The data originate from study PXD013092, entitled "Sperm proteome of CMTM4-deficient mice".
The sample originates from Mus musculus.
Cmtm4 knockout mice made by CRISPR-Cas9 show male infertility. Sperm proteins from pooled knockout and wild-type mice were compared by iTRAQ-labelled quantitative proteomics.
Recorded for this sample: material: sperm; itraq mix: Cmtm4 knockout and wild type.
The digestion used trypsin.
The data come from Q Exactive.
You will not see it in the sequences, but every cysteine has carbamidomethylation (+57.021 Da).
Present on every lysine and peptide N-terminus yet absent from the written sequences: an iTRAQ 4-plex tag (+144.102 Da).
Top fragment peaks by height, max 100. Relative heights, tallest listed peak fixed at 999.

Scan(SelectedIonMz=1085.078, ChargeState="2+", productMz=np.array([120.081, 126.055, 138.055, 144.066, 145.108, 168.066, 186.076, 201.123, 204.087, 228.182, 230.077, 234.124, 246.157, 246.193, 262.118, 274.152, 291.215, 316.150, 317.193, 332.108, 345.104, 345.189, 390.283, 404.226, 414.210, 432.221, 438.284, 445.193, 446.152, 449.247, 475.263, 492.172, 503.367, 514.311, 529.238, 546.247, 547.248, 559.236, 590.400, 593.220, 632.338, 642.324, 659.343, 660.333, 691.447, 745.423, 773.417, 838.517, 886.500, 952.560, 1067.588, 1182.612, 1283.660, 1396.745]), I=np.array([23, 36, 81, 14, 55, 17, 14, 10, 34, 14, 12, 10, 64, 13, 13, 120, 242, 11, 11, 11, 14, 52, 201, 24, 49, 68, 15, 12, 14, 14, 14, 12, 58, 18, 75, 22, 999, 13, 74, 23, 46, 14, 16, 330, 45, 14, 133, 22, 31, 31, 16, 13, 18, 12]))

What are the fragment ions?
291.215 (y1+ +K) | 390.283 (y2+ +V) | 503.367 (y3+ +I) | 590.400 (y4+ +S) | 691.447 (y5+ +T) | 838.517 (y6+ +F) | 952.560 (y7+ +N) | 1067.588 (y8+ +D) | 1182.612 (y9+ +D) | 1283.660 (y10+ +T) | 1396.745 (y11+ +L) | 274.152 (b1+ +E) | 345.189 (b2+ +A) | 432.221 (b3+ +S) | 547.248 (b4+ +D) | 660.333 (b5+ +I) | 773.417 (b6+ +I) | 886.500 (b7+ +L) | 414.210 (b3-H2O+) | 529.238 (b4-H2O+) | 246.157 (a1+) | 317.193 (a2+) | 404.226 (a3+) | 632.338 (a5+) | 745.423 (a6+) | 201.123 (internal SI) | 230.077 (internal DN) | 234.124 (internal NF-CO) | 262.118 (internal NF) | 316.150 (internal SDI) | 332.108 (internal TDD) | 345.104 (internal DDN) | 445.193 (internal LTDD) | 446.152 (internal TDDN) | 492.172 (internal DDNF) | 120.081 (immonium F) | 145.108 (cleaved tag)

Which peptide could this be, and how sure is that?
EASDIILTDDNFTSIVK (99%)

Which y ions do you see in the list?
y1, y2, y3, y4, y5, y6, y7, y8, y9, y10 and y11.

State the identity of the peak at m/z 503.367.
The ion y3+ accounts for m/z 503.367: the last 3 residues (IVK), charge 1+.

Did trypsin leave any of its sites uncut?
It has none.